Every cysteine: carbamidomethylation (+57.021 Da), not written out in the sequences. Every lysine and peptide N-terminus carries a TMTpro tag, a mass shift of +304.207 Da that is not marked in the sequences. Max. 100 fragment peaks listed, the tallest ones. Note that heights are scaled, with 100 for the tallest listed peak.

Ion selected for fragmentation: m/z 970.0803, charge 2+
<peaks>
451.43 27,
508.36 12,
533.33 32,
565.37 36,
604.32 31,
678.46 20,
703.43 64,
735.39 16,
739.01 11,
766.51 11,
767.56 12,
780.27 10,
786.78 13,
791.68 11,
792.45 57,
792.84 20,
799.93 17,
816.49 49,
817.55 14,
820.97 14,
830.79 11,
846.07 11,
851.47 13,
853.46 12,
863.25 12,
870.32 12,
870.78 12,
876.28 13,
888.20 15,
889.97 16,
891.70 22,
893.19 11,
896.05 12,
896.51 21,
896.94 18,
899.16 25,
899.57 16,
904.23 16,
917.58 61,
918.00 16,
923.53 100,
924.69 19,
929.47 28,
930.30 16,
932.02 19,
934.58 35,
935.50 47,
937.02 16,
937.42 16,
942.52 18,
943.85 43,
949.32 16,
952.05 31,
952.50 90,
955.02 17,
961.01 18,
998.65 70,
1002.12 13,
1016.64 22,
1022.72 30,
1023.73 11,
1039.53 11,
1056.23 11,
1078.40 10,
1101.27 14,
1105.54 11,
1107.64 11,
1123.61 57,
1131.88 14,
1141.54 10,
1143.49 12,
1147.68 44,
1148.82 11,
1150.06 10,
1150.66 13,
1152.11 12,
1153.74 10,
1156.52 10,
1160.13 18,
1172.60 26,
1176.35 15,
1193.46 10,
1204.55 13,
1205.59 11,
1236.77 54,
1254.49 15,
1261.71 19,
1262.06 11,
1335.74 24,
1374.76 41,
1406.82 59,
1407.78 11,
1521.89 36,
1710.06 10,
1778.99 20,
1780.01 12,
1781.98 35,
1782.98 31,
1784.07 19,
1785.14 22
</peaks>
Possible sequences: {"IDAVLTVMGGLGGK": 0.99}
Modifications: only the fixed ones
Chemical formula: C74[13C]14H153N17[15N]4O24S
Calculated mass: 1938.1469 Da
Precursor mass error: -0.4 ppm
Taxon: Streptomyces formicae
Measured neutral mass: 1938.146 Da
Interpreted peaks: y1+ at 451.43; y2+ at 508.36; y3+ at 565.37; y4+ at 678.46; y5+ at 735.39; y6+ at 792.45; y7+ at 923.53; y8+ at 1022.72; y9+ at 1123.61; y10+ at 1236.77; y11+ at 1335.74; y12+ at 1406.82; y13+ at 1521.89; b2+ at 533.33; b3+ at 604.32; b4+ at 703.43; b5+ at 816.49; b6+ at 917.58; b7+ at 1016.64; b8+ at 1147.68; b10+ at 1261.71; b11+ at 1374.76; b6-H2O+ at 899.57; b7-H2O+ at 998.65; precursor-H2O++ at 961.01; b5+ iso1 at 817.55; y7+ iso1 at 924.69; y8+ iso1 at 1023.73; b8+ iso1 at 1148.82; y12+ iso1 at 1407.78

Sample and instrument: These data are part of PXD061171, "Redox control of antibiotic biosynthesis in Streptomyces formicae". Sample from Streptomyces formicae. Recorded for this sample: material: whole-cell biomass; medium: SFM agar; time: 5 days growth. The enzyme used for digestion was trypsin. Fragment spectra were generated by CID and measured on Orbitrap Eclipse. The fragment scans are low resolution (about ±0.5 m/z).